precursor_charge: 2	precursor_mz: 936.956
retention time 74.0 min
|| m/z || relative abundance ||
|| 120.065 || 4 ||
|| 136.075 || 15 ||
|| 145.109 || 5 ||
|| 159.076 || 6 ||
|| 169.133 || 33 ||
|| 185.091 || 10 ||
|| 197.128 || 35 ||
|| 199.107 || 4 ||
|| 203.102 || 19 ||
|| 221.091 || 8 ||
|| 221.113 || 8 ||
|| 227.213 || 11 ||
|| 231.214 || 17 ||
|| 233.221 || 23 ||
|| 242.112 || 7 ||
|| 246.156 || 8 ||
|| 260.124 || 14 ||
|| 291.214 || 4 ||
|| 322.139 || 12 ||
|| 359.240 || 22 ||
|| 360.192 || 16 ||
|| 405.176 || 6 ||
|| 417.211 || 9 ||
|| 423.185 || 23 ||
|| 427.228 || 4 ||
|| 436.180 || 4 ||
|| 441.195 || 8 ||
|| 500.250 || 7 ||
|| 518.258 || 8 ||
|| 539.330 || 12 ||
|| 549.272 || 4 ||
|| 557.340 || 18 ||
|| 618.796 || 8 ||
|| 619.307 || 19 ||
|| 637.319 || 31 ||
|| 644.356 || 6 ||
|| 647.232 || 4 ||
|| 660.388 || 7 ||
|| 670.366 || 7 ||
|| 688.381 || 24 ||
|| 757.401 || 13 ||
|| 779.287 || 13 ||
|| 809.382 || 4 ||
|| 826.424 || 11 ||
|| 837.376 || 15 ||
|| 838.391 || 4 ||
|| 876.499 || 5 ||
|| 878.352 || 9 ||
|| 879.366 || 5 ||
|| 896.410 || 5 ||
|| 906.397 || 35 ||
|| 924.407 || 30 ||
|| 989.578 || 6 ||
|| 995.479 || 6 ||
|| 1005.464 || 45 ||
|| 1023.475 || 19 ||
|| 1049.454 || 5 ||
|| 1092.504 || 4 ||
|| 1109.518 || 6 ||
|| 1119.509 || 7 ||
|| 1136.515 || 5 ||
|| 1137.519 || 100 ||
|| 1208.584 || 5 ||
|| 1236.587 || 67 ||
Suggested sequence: (itraq4)-TLPTMC(mmts)SVNVPVYGTT
Reliability: 99%
Modified residues: an iTRAQ 4-plex tag on the N-terminus and methylthio (MMTS) blocking on C6; Molecular formula: C78[13C]3H133N18[15N]O25S3; Calculated monoisotopic mass: 1871.8953 Da; Matched intensity: 79%; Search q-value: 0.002; Precursor neutral mass: 1871.897 Da; Termini: one end was not made by the enzyme
Peak assignments:
ion	m/z
y1	120.065
Y immonium	136.075
tag ion	145.109
internal-GT	159.076
internal-VP-CO	169.133
internal-VP	197.128
internal-PT	199.107
y2-H2O	203.102
internal-YG	221.091
y2	221.113
b1	246.156
y3-H2O	260.124
internal-YGT	322.139
b2	359.240
internal-PVY	360.192
internal-PVYG	417.211
y4-H2O	423.185
y4	441.195
internal-PVYGT	518.258
b4-H2O	539.330
b4	557.340
y6-H2O	619.307
y6	637.319
a5	660.388
b5-H2O	670.366
b5	688.381
a6	809.382
b6	837.376
a7	896.410
b7-H2O	906.397
b7	924.407
a8	995.479
b8-H2O	1005.464
b8	1023.475
a9	1109.518
b9-H2O	1119.509
b9	1137.519
a10	1208.584
b10	1236.587

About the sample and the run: The study's record names Triticum aestivum and Triticum turgidum subsp. durum. Recorded for this sample: material: wholemeal flour (grain); extract: total extractable protein (50% 1-propanol, Tris-HCl, DTT), tryptic peptides; itraq mix: control cultivar (114, 116) and ATI-silenced line (115, 117). Digestion enzyme: trypsin. Instrument for these spectra: Q Exactive HF.